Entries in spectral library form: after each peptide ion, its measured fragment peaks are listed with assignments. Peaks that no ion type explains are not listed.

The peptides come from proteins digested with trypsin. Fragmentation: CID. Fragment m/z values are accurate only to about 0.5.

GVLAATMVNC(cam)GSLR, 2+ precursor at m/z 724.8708
716.14/1.000[p-H2O++] 706.50/0.912[y6] 805.50/0.532[y7] 936.47/0.299[y8] 1037.64/0.297[y9] 644.46/0.286[b7] 707.41/0.202[y6 M+1] 743.44/0.190[b8] 592.46/0.182[y5] 857.37/0.174[b9]
1074.52/0.167[b11] 1274.49/0.162[b13] 375.29/0.159[y3] 1017.51/0.154[b10] 626.29/0.141[b7-H2O] 1161.60/0.136[b12] 432.24/0.116[y4] 288.24/0.109[y2] 646.91/0.094[y12++] 1179.75/0.091[y11]
1108.44/0.089[y10] 495.40/0.078[b6-H2O] 839.60/0.069[b9-H2O] 513.26/0.063[b6] 412.17/0.054[b5] 689.45/0.049[y6-NH3] 1000.51/0.047[b10-NH3] 999.42/0.046[b10-H2O] 788.44/0.036[y7-NH3] 744.32/0.035[b8 M+1]
ID confidence: near certain, 99%

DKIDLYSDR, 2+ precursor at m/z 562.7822
554.10/1.000[p-H2O++] 768.44/0.770[y6] 505.52/0.654[y8++] 881.51/0.541[y7] 653.43/0.344[y5] 769.54/0.283[y6 M+1] 357.31/0.283[b3] 882.62/0.276[y7 M+1] 226.19/0.215[b2-H2O] 540.42/0.182[y4]
472.29/0.134[b4] 339.40/0.127[b3-H2O] 244.20/0.123[b2] 585.32/0.113[b5] 377.25/0.098[y3] 175.21/0.070[y1] 473.37/0.045[b4 M+1] 654.38/0.041[y5 M+1] 731.52/0.039[b6-NH3] 358.29/0.039[b3 M+1]
444.28/0.037[a4] 378.33/0.036[y3 M+1] 541.45/0.036[y4 M+1] 329.28/0.024[a3] 568.38/0.024[b5-NH3]
ID confidence: very likely, 90%
Lower-ranked matches: DKIDIYSDR [long shot, 10%]

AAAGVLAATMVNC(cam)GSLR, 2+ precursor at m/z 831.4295
805.32/1.000[y7] 706.45/0.860[y6] 822.65/0.780[p-H2O++] 956.51/0.557[b11] 857.38/0.267[b10] 592.50/0.260[y5] 1070.44/0.251[b12] 1037.62/0.237[y9] 432.41/0.224[y4] 1287.51/0.223[b14]
957.50/0.214[b11 M+1] 375.33/0.199[y3] 1230.54/0.190[b13] 1487.65/0.186[b16] 625.46/0.176[b8] 707.50/0.165[y6 M+1] 938.49/0.147[b11-H2O] 1108.67/0.147[y10] 936.73/0.142[y8] 1488.55/0.136[b16 M+1]
1374.58/0.134[b15] 1231.63/0.123[b13 M+1] 1375.62/0.121[b15 M+1] 726.44/0.118[b9] 554.48/0.107[b7] 288.37/0.105[y2] 937.86/0.088[y8 M+1] 1179.65/0.063[y11] 1288.67/0.059[b14 M+1] 593.45/0.053[y5 M+1]
1109.62/0.052[y10 M+1] 1038.71/0.049[y9 M+1] 788.48/0.048[y7-NH3] 1213.57/0.046[b13-NH3] 1180.61/0.046[y11 M+1] 1274.80/0.041[y12-H2O] 536.40/0.041[b7-H2O] 858.46/0.040[b10 M+1] 1292.75/0.040[y12] 796.10/0.040[y16++]
1071.42/0.038[b12 M+1] 483.32/0.034[b6] 727.39/0.033[b9 M+1] 1090.69/0.031[y10-H2O]
ID confidence: near certain, 99%

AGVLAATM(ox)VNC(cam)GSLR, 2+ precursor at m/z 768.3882
759.66/1.000[p-H2O++] 706.47/0.543[y6] 1124.77/0.315[y10] 830.44/0.301[b9] 1053.63/0.287[y9] 592.32/0.257[y5] 812.49/0.192[b9-H2O] 805.56/0.179[y7] 1195.56/0.155[y11] 1248.59/0.155[b13]
952.45/0.152[y8] 707.64/0.142[y6 M+1] 713.48/0.128[b8-H2O] 1054.65/0.124[y9 M+1] 732.85/0.124[y14++] 566.35/0.118[b7-H2O] 432.31/0.113[y4] 288.38/0.099[y2] 944.38/0.095[b10] 412.22/0.087[b5]
1106.56/0.082[y10-H2O] 831.49/0.078[b9 M+1] 953.39/0.073[y8 M+1] 1161.59/0.067[b12] 1343.53/0.065[b14-H2O] 654.86/0.062[y12++] 465.30/0.056[b6-H2O]
ID confidence: near certain, 99%